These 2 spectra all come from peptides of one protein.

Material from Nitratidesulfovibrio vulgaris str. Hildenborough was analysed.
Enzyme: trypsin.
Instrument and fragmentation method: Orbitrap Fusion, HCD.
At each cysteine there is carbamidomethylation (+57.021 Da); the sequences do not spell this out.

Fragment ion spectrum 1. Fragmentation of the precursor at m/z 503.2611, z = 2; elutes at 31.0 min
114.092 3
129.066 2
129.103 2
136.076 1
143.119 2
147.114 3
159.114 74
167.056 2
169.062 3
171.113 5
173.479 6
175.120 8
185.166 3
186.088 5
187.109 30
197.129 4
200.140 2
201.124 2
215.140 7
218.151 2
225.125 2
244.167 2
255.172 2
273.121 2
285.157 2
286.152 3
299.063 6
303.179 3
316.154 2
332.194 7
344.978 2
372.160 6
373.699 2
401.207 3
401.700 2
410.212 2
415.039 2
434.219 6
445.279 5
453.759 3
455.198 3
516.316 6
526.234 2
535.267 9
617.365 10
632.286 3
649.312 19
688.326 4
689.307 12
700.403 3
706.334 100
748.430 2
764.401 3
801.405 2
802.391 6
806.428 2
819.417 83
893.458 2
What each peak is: 175.120 (y1) | 303.179 (y2) | 434.219 (y3) | 535.267 (y4) | 649.312 (y5) | 706.334 (y6) | 819.417 (y7) | 410.212 (y7++) | 187.109 (b2) | 286.152 (y2-NH3) | 632.286 (y5-NH3) | 316.154 (y5-H2O++) | 688.326 (y6-H2O) | 689.307 (y6-NH3) | 801.405 (y7-H2O) | 802.391 (y7-NH3) | 401.207 (y7-H2O++) | 401.700 (y7-NH3++) | 159.114 (a2) | 143.119 (internal-IG-CO) | 171.113 (internal-IG) | 273.121 (internal-GNT) | 285.157 (internal-IGN)
Proposed peptide: SVIGNTMQR
Match confidence: 0.99
Probably mixed in: ELM[Oxidation]TAINAK (2+, m/z 503.76): 147.114 (y1) | 218.151 (y2) | 332.194 (y3) | 445.279 (y4) | 516.316 (y5) | 617.365 (y6) | 764.401 (y7)

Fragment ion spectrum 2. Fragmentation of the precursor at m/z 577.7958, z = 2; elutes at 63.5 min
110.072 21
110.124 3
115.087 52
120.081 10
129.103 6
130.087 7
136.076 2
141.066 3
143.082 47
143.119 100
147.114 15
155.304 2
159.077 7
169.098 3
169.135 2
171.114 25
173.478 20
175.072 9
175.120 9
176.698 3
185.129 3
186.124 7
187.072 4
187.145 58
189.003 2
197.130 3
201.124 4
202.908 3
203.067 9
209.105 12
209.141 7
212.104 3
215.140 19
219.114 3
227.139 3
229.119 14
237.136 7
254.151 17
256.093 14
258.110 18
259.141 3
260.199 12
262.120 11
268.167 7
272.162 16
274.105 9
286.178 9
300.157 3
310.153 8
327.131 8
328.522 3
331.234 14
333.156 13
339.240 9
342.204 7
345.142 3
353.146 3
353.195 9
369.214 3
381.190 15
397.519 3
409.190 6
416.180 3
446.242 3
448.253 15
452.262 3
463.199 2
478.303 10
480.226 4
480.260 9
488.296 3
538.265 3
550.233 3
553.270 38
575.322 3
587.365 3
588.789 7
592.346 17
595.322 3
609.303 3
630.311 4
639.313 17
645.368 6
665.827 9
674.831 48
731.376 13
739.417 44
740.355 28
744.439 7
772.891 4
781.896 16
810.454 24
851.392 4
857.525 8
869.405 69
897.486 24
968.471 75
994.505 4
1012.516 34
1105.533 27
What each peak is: 147.114 (y1) | 260.199 (y2) | 331.234 (y3) | 478.303 (y4) | 592.346 (y5) | 739.417 (y6) | 810.454 (y7) | 897.486 (y8) | 1012.516 (y9) | 143.082 (b2) | 258.110 (b3) | 345.142 (b4) | 416.180 (b5) | 129.103 (y1-H2O) | 130.087 (y1-NH3) | 575.322 (y5-NH3) | 994.505 (y9-H2O) | 327.131 (b4-H2O) | 115.087 (a2) | 256.093 (internal-ADS-H2O) | 274.105 (internal-ADS) | 333.156 (internal-AFN) | 409.190 (internal-FNF) | 446.242 (internal-NFAL) | 480.226 (internal-AFNF) | 120.081 (imm. F)
Proposed peptide: AADSAFNFALK
Match confidence: 0.99
Probably mixed in: GITIATAHVEYETATR (3+, m/z 578.30): 171.114 (b2) | 175.120 (y1) | 272.162 (b3) | 448.253 (y4) | 869.405 (y7) | 968.471 (y8) | 1105.533 (y9)

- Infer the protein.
  Universal stress protein family (DVU_0261, Q72FF3).

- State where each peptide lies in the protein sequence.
  SVIGNTMQR (132-140), AADSAFNFALK (175-185).

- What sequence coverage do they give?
  20 of 308 residues (6%).